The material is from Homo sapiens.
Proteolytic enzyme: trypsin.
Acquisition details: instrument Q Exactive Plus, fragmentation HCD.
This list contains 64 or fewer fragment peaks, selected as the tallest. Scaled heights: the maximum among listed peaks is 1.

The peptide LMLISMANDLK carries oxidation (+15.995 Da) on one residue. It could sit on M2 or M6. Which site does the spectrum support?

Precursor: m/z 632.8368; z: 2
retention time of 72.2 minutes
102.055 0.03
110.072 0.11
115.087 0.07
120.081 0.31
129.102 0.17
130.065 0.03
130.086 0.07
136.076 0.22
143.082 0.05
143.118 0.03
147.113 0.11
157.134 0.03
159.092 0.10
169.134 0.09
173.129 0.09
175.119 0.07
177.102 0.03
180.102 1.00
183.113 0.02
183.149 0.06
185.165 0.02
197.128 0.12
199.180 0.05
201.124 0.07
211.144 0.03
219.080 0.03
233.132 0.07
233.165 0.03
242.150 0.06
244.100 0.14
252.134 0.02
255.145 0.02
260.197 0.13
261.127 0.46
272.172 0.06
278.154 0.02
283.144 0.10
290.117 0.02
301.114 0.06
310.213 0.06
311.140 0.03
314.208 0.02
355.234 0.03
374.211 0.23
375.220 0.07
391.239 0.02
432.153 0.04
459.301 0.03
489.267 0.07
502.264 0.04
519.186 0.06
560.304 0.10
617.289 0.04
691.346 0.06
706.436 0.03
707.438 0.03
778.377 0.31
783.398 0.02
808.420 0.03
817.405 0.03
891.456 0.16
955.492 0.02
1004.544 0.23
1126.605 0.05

b2 at 261.127, b3 at 374.211 and y7 at 778.377 can be explained by M2 but not by M6. The site is M2, that is, LM(+15.99)LISMANDLK.

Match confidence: 0.99
Assigned peaks: 129.102 y1-H2O | 130.086 y1-NH3 | 147.113 y1 | 197.128 b2-CH4SO | 233.132 a2 | 260.197 y2 | 261.127 b2 | 290.117 internal-SMA | 301.114 internal-AND | 310.213 b3-CH4SO | 314.208 internal-LIS | 374.211 b3 | 375.220 y3 | 432.153 internal-MAND | 489.267 y4 | 560.304 y5 | 691.346 y6 | 778.377 y7 | 891.456 y8 | 1004.544 y9